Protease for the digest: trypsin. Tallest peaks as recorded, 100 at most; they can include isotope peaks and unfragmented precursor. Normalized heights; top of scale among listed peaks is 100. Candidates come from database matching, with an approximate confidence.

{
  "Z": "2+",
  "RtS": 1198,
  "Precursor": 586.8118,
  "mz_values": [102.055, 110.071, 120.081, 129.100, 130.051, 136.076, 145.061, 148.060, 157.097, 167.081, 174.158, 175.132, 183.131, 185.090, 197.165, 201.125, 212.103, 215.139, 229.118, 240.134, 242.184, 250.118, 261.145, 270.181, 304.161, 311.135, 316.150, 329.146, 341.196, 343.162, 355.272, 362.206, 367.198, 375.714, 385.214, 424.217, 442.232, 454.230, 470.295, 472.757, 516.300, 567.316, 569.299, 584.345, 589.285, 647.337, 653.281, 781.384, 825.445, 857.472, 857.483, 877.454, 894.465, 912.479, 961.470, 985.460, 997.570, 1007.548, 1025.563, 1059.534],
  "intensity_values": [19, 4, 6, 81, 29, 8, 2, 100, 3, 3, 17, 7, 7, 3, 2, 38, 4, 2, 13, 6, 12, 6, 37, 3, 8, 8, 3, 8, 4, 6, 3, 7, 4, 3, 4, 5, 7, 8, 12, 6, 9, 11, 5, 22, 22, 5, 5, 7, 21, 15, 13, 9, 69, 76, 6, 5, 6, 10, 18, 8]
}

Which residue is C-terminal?
Glutamate (E).

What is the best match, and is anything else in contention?
IKLDNPSGSLE
Estimated probability: 0.99

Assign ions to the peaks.
148.060 y1 | 912.479 b9 | 894.465 b9-H2O | 201.125 int SL | 261.145 y2 | 130.051 y1-H2O | 589.285 y6 | 584.345 b5 | 825.445 b8 | 102.055 imm E | 1025.563 b10 | 229.118 int LD | 242.184 b2 | 470.295 b4 | 567.316 b5-NH3 | 1007.548 b10-H2O | 329.146 int PSGS | 1059.534 y10 | 442.232 int PSGSL | 343.162 int LDN | 997.570 a10 | 212.103 int NP | 341.196 b6²⁺ | 355.272 b3 | 375.714 b7-H2O²⁺ | 145.061 int SG

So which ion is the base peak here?
m/z 148.060 is identified as y1, representing the last residue (E), charge 1+.

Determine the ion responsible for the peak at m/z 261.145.
The signal at m/z 261.145 is annotated y2: the last 2 residues (LE), charge 1+.

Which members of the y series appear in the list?
y1, y2, y6 and y10.